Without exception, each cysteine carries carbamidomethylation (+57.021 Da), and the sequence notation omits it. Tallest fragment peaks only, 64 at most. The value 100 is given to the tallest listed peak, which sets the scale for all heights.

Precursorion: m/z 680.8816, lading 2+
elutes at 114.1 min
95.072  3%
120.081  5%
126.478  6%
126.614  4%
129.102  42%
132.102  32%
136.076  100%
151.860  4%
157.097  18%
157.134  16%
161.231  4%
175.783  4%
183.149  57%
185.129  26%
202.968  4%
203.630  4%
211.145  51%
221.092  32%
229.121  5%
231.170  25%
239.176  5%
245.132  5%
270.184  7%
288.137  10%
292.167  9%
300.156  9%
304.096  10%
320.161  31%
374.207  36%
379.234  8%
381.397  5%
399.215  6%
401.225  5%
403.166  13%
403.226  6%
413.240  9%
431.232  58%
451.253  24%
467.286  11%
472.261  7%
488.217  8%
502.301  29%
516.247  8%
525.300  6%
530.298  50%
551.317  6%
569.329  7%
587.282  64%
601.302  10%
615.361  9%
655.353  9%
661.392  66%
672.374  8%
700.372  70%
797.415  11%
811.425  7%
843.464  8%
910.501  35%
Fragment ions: y1 +L 132.102 | y2 +V 231.170 | y4 +YG 451.253 | y6 +PI 661.392 | b2 +LA 185.129 | b4 +LD 413.240 | b6 +MG 601.302 | b7 +V 700.372 | b8 +P 797.415 | b9 +I 910.501 | a2 157.134 | p-NH3++ 672.374 | MGV internal 288.137 | ALD internal 300.156 | DMG internal 304.096 | YGV internal 320.161 | PIY internal 374.207 | DMGV internal 403.166 | PIYG internal 431.232 | PIYGV internal 530.298 | imm Y 136.076
Top hit: LALDMGVPIYGVL 0.99
Error: +1.1 ppm
Intensity explained: 58%
Protein match: Fatty acid synthase subunit alpha (SMACR_00841, A0A8S8ZM27)
Species: Sordaria macrospora
Measured neutral mass: 1359.749 Da
Order not fixed by the main ion series: L1-A2, L3-D4, M5-G6, Y10-G11

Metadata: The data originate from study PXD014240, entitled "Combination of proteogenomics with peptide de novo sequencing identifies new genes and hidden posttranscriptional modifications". The sample originates from Sordaria macrospora. Experimental condition: strain: R19027 (wild type); genotype: wild type; genome: PRJNA391581; material: mycelium; time: 7 days; medium: BMM liquid medium; method: trypsin digestion, pH 8. Protein digestion was performed with trypsin.